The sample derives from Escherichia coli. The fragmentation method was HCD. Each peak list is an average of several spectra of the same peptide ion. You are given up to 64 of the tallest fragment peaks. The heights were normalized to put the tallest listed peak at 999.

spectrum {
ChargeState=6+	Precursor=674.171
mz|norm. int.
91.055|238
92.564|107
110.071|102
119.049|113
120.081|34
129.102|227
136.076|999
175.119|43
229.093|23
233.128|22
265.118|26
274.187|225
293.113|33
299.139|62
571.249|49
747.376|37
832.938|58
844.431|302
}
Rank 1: LKKEIPDEVHVDPYLCTYYYEINNQKPPFNDVR (confidence 60%)
Fragment annotation: H immonium (110.07), F immonium (120.08), Y immonium (136.08), y1 (175.12), NN internal (229.09), TY internal (265.12), y2 (274.19), YE internal (293.11), PPFND internal (571.25), y6 (747.38), y7 (844.43)